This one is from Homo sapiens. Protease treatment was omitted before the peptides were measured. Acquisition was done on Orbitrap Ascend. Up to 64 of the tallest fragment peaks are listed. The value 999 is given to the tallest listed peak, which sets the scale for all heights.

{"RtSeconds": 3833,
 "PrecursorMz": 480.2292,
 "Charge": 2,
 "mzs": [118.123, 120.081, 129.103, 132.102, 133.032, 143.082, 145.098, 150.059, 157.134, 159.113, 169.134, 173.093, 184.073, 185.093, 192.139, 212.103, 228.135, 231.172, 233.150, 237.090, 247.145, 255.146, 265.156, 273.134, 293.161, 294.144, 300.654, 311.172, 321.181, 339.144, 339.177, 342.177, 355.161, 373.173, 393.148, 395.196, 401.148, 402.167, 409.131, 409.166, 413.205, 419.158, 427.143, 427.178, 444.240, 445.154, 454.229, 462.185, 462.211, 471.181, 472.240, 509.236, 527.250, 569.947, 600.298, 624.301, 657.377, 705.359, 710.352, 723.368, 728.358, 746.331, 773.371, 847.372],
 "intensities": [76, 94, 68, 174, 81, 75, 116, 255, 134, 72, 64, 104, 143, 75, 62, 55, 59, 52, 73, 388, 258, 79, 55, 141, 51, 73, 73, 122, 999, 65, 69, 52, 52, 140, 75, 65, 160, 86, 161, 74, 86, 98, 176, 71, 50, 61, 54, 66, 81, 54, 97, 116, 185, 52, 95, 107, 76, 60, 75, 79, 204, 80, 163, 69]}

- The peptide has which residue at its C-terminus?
  Methionine, written M.

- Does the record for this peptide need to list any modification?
  Negative.

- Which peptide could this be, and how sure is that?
    NPVTDPVSM (prob. 0.99)

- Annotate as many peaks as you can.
  150.059  y1
212.103  b2
237.090  y2
293.161  b3-H2O
294.144  b3-NH3
311.172  b3
395.196  b4-NH3
413.205  internal PVTD
509.236  b5-H2O
527.250  b5
624.301  b6
705.359  b7-H2O
723.368  b7

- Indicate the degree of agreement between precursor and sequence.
  The calculated m/z comes out at 480.2288, for an error of +0.9 ppm.

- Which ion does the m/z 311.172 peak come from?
  The peak at m/z 311.172 is b3: the first 3 residues (NPV), charge 1+.